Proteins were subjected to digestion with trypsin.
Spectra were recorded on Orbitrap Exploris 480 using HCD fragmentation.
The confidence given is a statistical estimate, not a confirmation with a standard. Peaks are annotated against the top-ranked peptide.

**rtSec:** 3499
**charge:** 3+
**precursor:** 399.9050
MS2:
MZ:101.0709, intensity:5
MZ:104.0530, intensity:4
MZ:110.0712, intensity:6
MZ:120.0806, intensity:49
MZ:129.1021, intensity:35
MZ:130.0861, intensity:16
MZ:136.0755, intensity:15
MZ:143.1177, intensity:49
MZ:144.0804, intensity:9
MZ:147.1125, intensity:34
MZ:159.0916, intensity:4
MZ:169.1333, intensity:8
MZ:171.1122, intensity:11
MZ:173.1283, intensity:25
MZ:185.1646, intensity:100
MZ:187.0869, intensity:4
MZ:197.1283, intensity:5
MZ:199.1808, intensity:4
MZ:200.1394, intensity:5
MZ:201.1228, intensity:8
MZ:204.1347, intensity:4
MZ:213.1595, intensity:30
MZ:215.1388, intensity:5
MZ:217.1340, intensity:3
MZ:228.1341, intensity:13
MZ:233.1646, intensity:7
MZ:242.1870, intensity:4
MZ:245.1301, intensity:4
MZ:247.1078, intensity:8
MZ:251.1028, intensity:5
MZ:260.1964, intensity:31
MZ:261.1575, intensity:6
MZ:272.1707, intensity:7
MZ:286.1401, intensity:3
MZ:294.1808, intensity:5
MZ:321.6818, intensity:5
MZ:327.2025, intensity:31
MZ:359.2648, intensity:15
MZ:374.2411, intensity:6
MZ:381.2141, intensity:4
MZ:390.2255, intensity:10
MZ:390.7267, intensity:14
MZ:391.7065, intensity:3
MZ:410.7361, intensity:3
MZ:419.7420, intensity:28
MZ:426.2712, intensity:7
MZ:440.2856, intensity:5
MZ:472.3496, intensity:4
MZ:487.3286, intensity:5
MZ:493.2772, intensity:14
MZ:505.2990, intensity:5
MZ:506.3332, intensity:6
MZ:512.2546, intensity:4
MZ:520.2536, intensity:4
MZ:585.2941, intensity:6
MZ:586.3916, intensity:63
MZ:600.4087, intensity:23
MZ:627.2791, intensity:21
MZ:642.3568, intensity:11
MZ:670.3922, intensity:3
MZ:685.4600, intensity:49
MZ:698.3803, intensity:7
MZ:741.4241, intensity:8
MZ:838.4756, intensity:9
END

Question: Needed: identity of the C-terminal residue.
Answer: It is lysine (K).

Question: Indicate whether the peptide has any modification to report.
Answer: No, there is none to report.

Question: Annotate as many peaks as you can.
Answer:
147.1125 y1 +K
204.1347 y2 +G
505.2990 y5 +TLS
642.3568 y6 +H
321.6818 y6++
741.4241 y7 +V
838.4756 y8 +P
419.7420 y8++
493.2772 y9++ +F
213.1595 b2 +VI
129.1021 y1-H2O
130.0861 y1-NH3
410.7361 y8-H2O++
185.1646 a2
110.0712 H immonium
120.0806 F immonium

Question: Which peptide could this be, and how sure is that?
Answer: VIFPVHTLSGK - 99%
Probable co-eluting peptide: GLDMSFK (2+), giving b2 171.1122, b3 286.1401, y2 294.1808, y3 381.2141, y4 512.2546, y5 627.2791